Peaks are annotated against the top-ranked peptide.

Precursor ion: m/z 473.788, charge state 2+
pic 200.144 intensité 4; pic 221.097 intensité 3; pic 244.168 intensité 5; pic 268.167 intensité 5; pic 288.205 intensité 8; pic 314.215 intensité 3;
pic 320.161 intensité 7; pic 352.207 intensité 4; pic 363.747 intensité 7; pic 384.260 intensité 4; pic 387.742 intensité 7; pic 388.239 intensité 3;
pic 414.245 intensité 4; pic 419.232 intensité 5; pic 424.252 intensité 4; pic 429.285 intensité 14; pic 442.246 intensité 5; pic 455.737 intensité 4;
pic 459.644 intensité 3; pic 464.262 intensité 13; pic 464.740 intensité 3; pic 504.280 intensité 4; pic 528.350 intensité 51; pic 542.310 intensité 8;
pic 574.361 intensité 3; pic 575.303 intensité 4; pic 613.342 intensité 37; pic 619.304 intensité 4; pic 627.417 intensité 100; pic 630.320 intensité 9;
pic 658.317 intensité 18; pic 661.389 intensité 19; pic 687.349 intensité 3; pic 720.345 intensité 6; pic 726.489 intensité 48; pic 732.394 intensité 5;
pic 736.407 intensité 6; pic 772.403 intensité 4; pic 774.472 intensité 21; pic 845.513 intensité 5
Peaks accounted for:
* 244.168 = y2
* 314.215 = y5(2+)
* 320.161 = b3
* 352.207 = b6(2+)
* 363.747 = y6(2+)
* 384.260 = int VVK[Carbamidomethyl]
* 419.232 = b4
* 429.285 = y3
* 528.350 = y4
* 627.417 = y5
* 726.489 = y6
Proposed peptide: GYVVVK[Carbamidomethyl]PK (fairly high)
Modifications: carbamidomethylation on K6 | Molecular formula: C45H75N11O11 | Share of listed intensity explained: 53% | Bond coverage: 5 of 7 | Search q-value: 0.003 | Species: Bos taurus | Order taken from the database: G1-Y2, P7-K8

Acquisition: Derived from Bos taurus. The peptides come from proteins digested with trypsin. Instrument = timsTOF Pro.